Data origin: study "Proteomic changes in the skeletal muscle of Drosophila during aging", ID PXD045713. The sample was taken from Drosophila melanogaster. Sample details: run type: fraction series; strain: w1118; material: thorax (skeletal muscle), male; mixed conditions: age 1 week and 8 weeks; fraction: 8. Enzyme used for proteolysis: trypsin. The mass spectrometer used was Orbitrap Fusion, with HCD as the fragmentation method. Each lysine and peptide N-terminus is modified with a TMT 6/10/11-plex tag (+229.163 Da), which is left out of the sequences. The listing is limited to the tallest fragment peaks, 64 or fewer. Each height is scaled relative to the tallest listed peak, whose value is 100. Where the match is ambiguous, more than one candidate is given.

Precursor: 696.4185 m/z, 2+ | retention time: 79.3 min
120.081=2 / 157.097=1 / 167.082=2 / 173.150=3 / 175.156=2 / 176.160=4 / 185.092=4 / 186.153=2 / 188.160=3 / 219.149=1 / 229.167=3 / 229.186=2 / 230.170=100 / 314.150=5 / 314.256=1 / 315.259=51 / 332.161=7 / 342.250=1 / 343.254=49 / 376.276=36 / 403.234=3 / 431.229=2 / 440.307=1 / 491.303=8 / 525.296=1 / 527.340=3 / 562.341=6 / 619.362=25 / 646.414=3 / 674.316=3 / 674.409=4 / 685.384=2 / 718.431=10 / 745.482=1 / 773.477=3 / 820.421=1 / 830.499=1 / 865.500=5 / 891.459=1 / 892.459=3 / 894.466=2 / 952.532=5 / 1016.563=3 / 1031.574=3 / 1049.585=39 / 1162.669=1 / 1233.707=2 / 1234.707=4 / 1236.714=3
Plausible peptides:
1. IPSFVGADK, probability 0.99
Mods: only the fixed ones | Elemental formula: C59[13C]8H108N12[15N]2O17 | Monoisotopic mass: 1390.8226 Da | Precursor mass error: -0.1 ppm | Taxon: Drosophila melanogaster | Stretches of unproven order: none
Marked peaks:
  120.08 imm. F
  157.10 int. VG
  167.08 int. PS-H2O
  185.09 int. PS
  230.17 tag ion
  314.15 int. PSF-H2O
  315.26 a1
  332.16 int. PSF
  343.25 b1
  376.28 y1
  431.23 int. PSFV
  440.31 b2
  491.30 y2
  525.30 y8++
  527.34 b3
  562.34 y3
  619.36 y4
  646.41 a4
  674.41 b4
  718.43 y5
  745.48 a5
  773.48 b5
  830.50 b6
  865.50 y6
  952.53 y7
  1016.56 b8
  1031.57 y8-H2O
  1049.59 y8